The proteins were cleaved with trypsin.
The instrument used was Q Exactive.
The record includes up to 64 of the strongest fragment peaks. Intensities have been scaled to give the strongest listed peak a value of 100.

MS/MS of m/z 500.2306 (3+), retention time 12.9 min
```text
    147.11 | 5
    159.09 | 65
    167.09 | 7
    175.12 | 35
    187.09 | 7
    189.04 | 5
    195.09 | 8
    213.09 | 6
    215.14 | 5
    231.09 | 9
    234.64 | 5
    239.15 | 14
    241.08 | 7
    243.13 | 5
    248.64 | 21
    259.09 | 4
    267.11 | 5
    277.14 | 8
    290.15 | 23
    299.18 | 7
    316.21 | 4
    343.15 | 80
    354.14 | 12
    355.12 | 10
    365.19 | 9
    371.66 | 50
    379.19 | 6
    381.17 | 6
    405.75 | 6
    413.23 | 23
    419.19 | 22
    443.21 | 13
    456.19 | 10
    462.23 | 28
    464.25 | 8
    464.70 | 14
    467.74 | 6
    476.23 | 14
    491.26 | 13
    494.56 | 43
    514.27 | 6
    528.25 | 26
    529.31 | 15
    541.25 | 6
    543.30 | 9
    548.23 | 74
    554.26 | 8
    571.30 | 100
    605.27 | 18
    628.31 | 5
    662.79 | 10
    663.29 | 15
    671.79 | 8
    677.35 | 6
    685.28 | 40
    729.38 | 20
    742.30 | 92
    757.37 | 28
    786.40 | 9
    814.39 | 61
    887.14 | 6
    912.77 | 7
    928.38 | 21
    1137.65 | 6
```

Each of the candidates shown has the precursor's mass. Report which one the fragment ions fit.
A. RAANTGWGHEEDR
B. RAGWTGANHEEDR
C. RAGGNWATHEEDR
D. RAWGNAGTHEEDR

Candidate A, RAANTGWGHEEDR. Per candidate, the matched b and y ions number 20 for A, 11 for B, 11 for C and 11 for D.

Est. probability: 99%
What each peak is:
571.30 b6
343.15 y5++
548.23 y4
159.09 immonium W
814.39 b8
371.66 y6++
494.56 p-NH3+++
685.28 y5
175.12 y1
757.37 b7
413.23 b4
290.15 y2
419.19 y3
928.38 y7
248.64 b5-H2O++
729.38 a7
605.27 b11++
663.29 y12-NH3++
476.23 b9++
464.70 y7++
456.19 y7-NH3++
662.79 b12++
543.30 a6
786.40 a8
195.09 internal GH
671.79 y12++
277.14 b6-H2O++
554.26 b6-NH3
167.09 internal GH-CO
299.18 b3
241.08 internal EE-H2O
381.17 internal WGH
514.27 b5
379.19 b7++
267.11 internal HE
259.09 internal EE